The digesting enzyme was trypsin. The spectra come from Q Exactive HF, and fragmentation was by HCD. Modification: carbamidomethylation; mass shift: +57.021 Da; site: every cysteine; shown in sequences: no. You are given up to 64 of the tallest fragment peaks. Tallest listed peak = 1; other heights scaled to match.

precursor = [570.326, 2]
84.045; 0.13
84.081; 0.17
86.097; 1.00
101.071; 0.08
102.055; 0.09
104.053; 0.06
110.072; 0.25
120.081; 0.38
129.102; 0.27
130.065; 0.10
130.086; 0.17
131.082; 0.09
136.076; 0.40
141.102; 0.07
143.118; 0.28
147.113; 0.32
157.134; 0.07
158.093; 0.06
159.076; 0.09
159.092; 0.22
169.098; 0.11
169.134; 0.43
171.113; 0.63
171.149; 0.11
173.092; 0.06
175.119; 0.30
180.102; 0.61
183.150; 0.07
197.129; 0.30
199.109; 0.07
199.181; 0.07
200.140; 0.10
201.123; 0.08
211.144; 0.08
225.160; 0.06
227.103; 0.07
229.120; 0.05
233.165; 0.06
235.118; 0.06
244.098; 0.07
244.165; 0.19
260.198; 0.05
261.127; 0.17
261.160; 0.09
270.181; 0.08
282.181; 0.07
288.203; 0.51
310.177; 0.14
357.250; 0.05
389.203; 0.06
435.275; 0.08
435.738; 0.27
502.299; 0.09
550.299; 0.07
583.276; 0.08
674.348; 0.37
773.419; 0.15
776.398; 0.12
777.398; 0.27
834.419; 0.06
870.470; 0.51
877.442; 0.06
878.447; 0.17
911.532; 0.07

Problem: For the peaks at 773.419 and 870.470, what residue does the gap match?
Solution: The residue matching the gap of 97.051 is proline (P), residue mass 97.053.

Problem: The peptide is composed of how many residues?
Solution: The peptide has 11 residues.

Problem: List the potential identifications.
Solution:
1. VAVPVGDVDLR (prob. 99%)

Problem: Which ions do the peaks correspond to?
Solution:
imm L/I: 86.097
a2+: 143.118
y1-NH3+: 158.093
b2+: 171.113
y1+: 175.119
b3+: 270.181
y2+: 288.203
y8++: 435.738
y4+: 502.299
internal PVGDVD: 583.276
y6+: 674.348
y7+: 773.419
y8+: 870.470
Likely co-fragmented peptide: LM[Oxidation]TPEDFIR (2+), giving b2+ 261.127, y3+ 435.275, y4+ 550.299, y6+ 776.398, y7+ 877.442